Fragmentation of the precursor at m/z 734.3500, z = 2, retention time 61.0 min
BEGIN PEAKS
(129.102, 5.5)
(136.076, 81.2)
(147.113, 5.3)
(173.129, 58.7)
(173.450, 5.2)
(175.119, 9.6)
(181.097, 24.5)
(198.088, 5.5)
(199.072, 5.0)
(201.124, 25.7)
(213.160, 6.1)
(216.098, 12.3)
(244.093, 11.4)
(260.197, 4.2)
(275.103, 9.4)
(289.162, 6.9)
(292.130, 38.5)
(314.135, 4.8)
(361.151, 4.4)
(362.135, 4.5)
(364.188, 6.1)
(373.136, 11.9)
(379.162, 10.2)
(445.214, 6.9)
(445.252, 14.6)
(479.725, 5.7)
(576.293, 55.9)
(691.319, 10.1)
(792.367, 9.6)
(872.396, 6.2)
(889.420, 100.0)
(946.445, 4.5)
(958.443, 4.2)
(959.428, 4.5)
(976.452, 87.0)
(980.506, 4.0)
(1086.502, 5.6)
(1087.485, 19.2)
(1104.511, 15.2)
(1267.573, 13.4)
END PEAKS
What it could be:
* SIYQSPTDMGVNR, probability 0.99
Formula: C61H98N18O22S
Mass error: +2.1 ppm
Explained intensity: 86%
Precursor neutral mass: 1466.685 Da
Residues whose order the peaks leave open: S1-I2, G10-V11
Explained peaks: 136.08 [immonium Y] | 173.13 [a(2)] | 175.12 [y(1)] | 198.09 [QS-H2O internal] | 201.12 [b(2)] | 216.10 [QS internal] | 289.16 [y(2)] | 292.13 [YQ internal] | 314.14 [PTD internal] | 361.15 [YQS-H2O internal] | 364.19 [b(3)] | 379.16 [YQS internal] | 445.21 [y(8)^2+] | 445.25 [y(4)] | 479.73 [y(9)-H2O^2+] | 576.29 [y(5)] | 691.32 [y(6)] | 792.37 [y(7)] | 872.40 [y(8)-NH3] | 889.42 [y(8)] | 958.44 [y(9)-H2O] | 959.43 [y(9)-NH3] | 976.45 [y(9)] | 1086.50 [y(10)-H2O] | 1087.49 [y(10)-NH3] | 1104.51 [y(10)] | 1267.57 [y(11)]

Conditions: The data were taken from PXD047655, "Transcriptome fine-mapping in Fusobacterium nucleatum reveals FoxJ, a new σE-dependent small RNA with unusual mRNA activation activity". Organism(s): Fusobacterium nucleatum subsp. nucleatum ATCC 23726. Sample conditions: strain: ATCC 23726; material: cells; genome: NZ_CP028109.1. Enzyme: trypsin. Acquisition details: instrument Orbitrap Fusion, fragmentation HCD.